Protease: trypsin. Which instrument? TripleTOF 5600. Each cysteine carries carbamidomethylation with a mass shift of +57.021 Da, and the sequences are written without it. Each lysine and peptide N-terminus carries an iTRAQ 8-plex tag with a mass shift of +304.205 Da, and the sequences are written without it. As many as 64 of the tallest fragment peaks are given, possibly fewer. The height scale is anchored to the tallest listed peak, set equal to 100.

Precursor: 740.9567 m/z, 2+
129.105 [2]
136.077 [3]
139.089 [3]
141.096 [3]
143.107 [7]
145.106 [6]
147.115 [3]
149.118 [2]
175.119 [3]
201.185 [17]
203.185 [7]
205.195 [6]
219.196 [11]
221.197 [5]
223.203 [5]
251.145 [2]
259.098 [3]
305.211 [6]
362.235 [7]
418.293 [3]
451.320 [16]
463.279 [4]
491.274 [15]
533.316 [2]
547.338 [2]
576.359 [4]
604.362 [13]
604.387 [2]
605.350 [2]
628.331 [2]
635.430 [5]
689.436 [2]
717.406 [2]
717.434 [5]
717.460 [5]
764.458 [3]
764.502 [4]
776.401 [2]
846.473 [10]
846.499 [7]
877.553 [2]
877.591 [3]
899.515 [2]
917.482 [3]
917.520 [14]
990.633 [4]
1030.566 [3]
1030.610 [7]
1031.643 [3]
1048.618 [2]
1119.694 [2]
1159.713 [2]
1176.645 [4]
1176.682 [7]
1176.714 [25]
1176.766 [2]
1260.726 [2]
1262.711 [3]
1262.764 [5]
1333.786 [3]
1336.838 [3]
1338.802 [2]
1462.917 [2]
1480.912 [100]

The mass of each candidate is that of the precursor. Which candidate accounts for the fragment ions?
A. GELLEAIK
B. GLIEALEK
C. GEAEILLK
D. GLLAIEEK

A; GELLEAIK. The counts of b and y ions that match are 12 for A, 5 for B, 7 for C and 4 for D.

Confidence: 99%
Ions assigned:
305.211,cleaved tag
362.235,b1
451.320,y1
463.279,a2
491.274,b2
576.359,a3
604.362,b3
635.430,y3
717.434,b4
846.499,b5
877.553,y5
899.515,b6-H2O
917.520,b6
990.633,y6
1030.610,b7
1119.694,y7
1480.912,p